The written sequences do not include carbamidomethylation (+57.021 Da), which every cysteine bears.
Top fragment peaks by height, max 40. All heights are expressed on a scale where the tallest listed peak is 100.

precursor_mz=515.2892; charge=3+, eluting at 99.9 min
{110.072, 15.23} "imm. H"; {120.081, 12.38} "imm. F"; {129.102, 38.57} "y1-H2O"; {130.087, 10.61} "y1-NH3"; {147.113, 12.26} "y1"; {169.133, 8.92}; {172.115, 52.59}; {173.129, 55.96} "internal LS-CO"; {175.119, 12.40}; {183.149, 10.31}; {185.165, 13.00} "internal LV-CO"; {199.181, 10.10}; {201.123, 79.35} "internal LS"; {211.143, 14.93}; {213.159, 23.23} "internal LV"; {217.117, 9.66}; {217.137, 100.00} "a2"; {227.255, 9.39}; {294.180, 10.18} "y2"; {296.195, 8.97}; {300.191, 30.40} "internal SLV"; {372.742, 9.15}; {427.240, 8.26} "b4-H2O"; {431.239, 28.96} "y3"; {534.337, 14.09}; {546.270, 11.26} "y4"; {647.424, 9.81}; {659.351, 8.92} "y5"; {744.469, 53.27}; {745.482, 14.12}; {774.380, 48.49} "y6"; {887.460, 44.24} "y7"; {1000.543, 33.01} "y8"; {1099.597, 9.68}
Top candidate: MLSLVLLDIDHFK
How sure: firm, 99%
Modifications: none
Chemical formula: C72H118N16O19S
Monoisotopic mass: 1542.8480 Da
Error: -1.4 ppm
Bond coverage: 8 of 12
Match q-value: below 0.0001
Protein: diguanylate cyclase (MXAN_4029, Q1D565)
Residues: 162-174

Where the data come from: Sample: Myxococcus xanthus DK 1622. Proteins were digested with trypsin. Source instrument: Q Exactive.